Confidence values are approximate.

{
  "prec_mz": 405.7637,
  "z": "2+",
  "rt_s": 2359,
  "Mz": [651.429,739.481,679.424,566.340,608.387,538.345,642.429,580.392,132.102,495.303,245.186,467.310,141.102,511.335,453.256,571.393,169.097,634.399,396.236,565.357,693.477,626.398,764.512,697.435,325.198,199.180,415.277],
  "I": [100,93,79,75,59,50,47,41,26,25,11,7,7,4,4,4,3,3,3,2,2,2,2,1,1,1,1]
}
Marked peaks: 132.102 -> y1, 245.186 -> y2, 571.393 -> y5, 642.429 -> y6, 739.481 -> y7, 169.097 -> b2, 396.236 -> b4, 453.256 -> b5, 566.340 -> b6, 679.424 -> b7, 141.102 -> a2, 538.345 -> a6, 651.429 -> a7, 325.198 -> int(PAR), 495.303 -> int(PARGL), 608.387 -> int(PARGLL)
ID: APARGLLL, fairly high, 95%
Molecular formula: C37H67N11O9
Calculated mass: 809.5123 Da
Precursor mass error: +0.6 ppm
Bond coverage: 7 of 7
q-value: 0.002

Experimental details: organism=Homo sapiens. The sample: strain: C1R.B*07:02; material: B-lymphoblastoid cells; genotype: transfected with HLA-B*07:02; treatment: uninfected; extract: HLA class I peptides immunopurified with W6/32 antibody; fraction: pool 2. No protease was added before measurement. MS used: Q Exactive.